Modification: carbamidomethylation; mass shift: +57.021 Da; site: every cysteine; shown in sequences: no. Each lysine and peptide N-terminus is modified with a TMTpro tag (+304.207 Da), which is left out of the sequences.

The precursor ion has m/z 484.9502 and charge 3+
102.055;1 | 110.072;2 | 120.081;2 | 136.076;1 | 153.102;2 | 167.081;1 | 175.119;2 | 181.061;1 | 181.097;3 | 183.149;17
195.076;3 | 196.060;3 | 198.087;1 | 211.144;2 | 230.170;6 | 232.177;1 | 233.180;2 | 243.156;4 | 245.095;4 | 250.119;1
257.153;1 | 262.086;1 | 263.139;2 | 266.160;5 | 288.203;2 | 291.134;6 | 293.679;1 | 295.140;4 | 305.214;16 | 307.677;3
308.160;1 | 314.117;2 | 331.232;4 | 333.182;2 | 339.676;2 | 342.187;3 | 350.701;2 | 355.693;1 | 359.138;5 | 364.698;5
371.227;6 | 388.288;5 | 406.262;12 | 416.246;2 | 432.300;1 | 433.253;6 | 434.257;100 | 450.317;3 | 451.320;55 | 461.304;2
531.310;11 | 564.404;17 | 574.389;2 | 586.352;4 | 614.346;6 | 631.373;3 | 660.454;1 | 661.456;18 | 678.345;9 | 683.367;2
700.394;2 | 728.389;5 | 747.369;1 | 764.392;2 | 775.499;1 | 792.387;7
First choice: EPM(+15.99)NPIK
Match confidence: 0.99
Mods: oxidation on M3
Molecular formula: C52[13C]14H111N11[15N]4O18S
Theoretical neutral mass: 1451.8303 Da
Precursor mass error: -1.1 ppm
Bonds covered: 6 of 6
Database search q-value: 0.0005
Organism: Homo sapiens
Order not shown by the fragments: none
Peak assignments: b1 = 434.257, y1 = 451.320, y3 = 661.456, int. PI-CO = 183.149, y2 = 564.404, whole tag = 305.214, a1 = 406.262, b2 = 531.310, b3 = 678.345, b4 = 792.387, b3-CH4SO = 614.346, int. PM(+15.99)N = 359.138, b4-CH4SO = 728.389, y3 2+ = 331.232, int. PM(+15.99) = 245.095, int. PI = 211.144, a4 = 764.392, y4 = 775.499, immonium E = 102.055, int. M(+15.99)N = 262.086

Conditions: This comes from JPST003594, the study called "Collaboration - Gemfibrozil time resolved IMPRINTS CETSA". organism=Homo sapiens. Recorded for this sample: strain: PC3; fraction: 8. Proteolytic enzyme: trypsin. Acquisition: HCD on Q Exactive.